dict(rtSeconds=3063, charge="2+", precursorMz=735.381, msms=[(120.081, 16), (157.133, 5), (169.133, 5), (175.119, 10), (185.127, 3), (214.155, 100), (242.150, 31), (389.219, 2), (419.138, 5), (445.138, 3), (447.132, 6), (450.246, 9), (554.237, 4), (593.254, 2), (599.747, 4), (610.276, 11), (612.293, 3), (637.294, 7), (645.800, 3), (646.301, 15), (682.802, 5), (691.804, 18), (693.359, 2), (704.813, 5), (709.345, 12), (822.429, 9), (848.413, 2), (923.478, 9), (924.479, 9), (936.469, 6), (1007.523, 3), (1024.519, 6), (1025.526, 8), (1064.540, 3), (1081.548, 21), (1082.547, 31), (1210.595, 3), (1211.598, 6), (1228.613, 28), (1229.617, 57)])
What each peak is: 175.12 y1, 450.25 y4, 610.28 y5, 709.35 y6, 822.43 y7, 923.48 y8, 1024.52 y9, 1081.55 y10, 1228.61 y11, 242.15 b2, 389.22 b3, 593.25 y5-NH3, 1210.60 y11-H2O, 1211.60 y11-NH3, 214.16 a2, 120.08 imm F, 924.48 y8+i
Top hit: (+57.02)-ALFGTTLVC(+57.02)GFAR
Confidence in the match: moderate
Other contenders: -

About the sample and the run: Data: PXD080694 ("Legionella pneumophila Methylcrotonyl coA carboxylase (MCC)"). The study's record names Legionella pneumophila subsp. pneumophila and Legionella pneumophila subsp. pneumophila str. Philadelphia 1. Endogenous methylcrotonyl-CoA carboxylase from Legionella pneumophila was purified by affinity chromatography and resolved by SDS-PAGE. Excised gel bands were analysed by mass spectrometry to confirm the protein components identified in the cryo-EM structure. Experimental condition: strain: Philadelphia 1 (ATCC 33152); extract: StrepXT affinity purification, SDS-PAGE gel band. Digestion: trypsin. The instrument in this experiment was Orbitrap Exploris 240.